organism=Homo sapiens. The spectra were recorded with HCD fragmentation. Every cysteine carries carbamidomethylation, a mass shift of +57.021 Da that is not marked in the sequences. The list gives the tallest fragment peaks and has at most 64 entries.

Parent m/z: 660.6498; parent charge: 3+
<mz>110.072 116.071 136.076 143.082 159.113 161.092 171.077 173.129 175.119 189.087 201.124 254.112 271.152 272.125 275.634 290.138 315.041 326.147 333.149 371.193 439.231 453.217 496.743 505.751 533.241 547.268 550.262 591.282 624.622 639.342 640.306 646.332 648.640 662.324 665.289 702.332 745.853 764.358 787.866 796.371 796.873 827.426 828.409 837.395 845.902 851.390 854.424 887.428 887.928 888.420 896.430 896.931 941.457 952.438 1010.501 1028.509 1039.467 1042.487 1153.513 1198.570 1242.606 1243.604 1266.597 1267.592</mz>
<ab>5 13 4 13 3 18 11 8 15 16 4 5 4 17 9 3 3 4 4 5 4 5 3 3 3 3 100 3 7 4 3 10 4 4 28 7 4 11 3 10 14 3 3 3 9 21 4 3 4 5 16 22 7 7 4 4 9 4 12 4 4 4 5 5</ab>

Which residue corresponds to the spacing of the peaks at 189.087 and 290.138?
The match is threonine (T): gap 101.051, residue mass 101.048.

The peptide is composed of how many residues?
A total of 18 residues.

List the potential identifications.
1. STTVTSHLNSTSVDPYDR, 99%

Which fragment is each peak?
y4 at 550.262, y5 at 665.289, y16^2 M+1 at 896.931, y7 at 851.390, a2 at 161.092, b3-H2O at 272.125, y16^2 at 896.430, b2 at 189.087, y1 at 175.119, y14^2 M+1 at 796.873, y10 at 1153.513, y6 at 764.358, b2-H2O at 171.077, y14^2 at 796.371, y4^2 at 275.634, y9 at 1039.467, b16^2 at 845.902, TV-CO internal at 173.129, y8 at 952.438, y12^2 at 702.332, y11 M+1 at 1267.592, immonium H at 110.072, b4-H2O at 371.193, y11 at 1266.597, TSH internal at 326.147, y5^2 at 333.149, TSHL internal at 439.231, b12-H2O at 1198.570, b10 at 1028.509, TV internal at 201.124, y13^2 at 745.853, y16-H2O^2 M+1 at 887.928, immonium Y at 136.076, y4-NH3 at 533.241, b3 at 290.138, b16-NH3^2 at 837.395, b10-H2O^2 at 505.751, b8 at 827.426, y16-H2O^2 at 887.428

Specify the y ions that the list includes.
y1, y4, y5, y6, y7, y8, y9, y10, y11, y12, y13, y14 and y16.